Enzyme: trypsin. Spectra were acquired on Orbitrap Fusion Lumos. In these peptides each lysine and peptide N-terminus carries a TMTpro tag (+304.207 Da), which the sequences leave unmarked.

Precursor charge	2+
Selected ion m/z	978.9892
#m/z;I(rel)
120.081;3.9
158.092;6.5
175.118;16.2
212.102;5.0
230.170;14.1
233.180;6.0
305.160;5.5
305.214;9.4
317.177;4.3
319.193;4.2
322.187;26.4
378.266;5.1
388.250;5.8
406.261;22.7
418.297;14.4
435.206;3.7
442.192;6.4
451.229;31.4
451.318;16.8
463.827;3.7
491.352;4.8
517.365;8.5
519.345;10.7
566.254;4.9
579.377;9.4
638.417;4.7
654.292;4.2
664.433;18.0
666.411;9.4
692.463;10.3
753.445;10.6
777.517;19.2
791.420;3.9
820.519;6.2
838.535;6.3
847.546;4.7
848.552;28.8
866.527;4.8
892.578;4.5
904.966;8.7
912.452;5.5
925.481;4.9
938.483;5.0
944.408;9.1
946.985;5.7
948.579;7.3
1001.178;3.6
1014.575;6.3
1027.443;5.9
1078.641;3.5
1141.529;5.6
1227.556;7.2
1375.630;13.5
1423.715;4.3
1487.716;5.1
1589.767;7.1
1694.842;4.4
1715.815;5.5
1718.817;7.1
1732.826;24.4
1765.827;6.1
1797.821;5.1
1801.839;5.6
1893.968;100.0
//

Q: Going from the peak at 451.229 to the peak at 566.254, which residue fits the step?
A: Observed 115.025, residue mass 115.027, matched to aspartate (D).

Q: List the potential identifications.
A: {"TLFSLM[Oxidation]QYSDEFR": "99%"}

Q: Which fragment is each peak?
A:
120.081,immonium F
158.092,y1-NH3
175.118,y1
305.160,y2-NH3
305.214,whole tag
322.187,y2
378.266,a1
406.261,b1
451.229,y3
491.352,a2
519.345,b2
566.254,y4
638.417,a3
666.411,b3
753.445,b4
838.535,a5
866.527,b5
944.408,y7
946.985,precursor-CH4SO++
1027.443,y8-CH4SO
1227.556,y10-CH4SO
1487.716,y12-CH4SO
1765.827,b12-NH3

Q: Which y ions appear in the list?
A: y1, y2, y3, y4 and y7.

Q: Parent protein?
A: Integrin alpha-M (Itgam, P05555), residues 185 to 197; it is shared, with other genes numbering 6.